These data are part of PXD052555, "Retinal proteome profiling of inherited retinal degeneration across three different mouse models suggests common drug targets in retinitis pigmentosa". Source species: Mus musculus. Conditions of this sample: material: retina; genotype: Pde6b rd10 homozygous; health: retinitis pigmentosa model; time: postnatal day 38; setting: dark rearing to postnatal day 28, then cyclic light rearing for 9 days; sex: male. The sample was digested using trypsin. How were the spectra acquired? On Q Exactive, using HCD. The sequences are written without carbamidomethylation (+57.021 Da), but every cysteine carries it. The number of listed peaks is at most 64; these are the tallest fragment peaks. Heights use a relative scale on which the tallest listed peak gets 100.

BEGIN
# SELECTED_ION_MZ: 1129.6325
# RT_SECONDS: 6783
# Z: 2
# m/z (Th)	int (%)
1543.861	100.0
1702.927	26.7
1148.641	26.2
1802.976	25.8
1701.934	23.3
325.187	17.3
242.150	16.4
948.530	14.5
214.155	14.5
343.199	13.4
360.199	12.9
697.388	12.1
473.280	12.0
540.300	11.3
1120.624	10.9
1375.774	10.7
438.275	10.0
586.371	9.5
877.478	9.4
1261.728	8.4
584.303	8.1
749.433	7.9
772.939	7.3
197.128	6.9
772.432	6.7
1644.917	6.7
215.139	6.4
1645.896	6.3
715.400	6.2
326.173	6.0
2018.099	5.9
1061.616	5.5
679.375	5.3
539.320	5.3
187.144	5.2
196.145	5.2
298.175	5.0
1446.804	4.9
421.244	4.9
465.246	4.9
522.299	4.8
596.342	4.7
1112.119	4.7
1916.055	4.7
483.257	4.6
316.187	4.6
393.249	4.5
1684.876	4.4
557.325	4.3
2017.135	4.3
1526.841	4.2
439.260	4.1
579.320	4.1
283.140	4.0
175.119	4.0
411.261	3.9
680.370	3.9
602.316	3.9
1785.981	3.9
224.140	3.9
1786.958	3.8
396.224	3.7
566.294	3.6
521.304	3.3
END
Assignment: QITITGTPANISLAQYLINAR
How sure: 0.99
Precursor mass error: +3.3 ppm
Intensity explained: 87%
Bonds covered: 18 of 20
Protein match: Poly(rC)-binding protein 3 (Pcbp3, P57722)
Observed mass: 2257.250 Da
Order not shown by the fragments: Q1-I2, N19-A20
Fragment annotation: y14 (1543.861), y16 isotope (1702.927), y10 (1148.641), y17 (1802.976), y16 (1701.934), b3-H2O (325.187), b2 (242.150), y8 (948.530), a2 (214.155), b3 (343.199), y3 (360.199), b7-H2O (697.388), y4 (473.280), b5-NH3 (540.300), precursor-H2O++ (1120.624), y12 (1375.774), b4-H2O (438.275), y5 (586.371), y7 (877.478), y11 (1261.728), y6 (749.433), y14++ isotope (772.939), internal IT-H2O (197.128), y14++ (772.432), y15 (1644.917), internal IT (215.139), b7 (715.400), b3-NH3 (326.173), y9 (1061.616), y12-H2O++ (679.375), b5-H2O (539.320), internal IT-CO (187.144), internal TIT-H2O (298.175), y13 (1446.804), b6-H2O (596.342), y18 (1916.055), internal PANIS (483.257), internal TIT (316.187), b5 (557.325), y19 (2017.135), y14-NH3 (1526.841), b4-NH3 (439.260), internal PAN (283.140), y1 (175.119), b17 (1785.981), b2-H2O (224.140), internal PANI (396.224)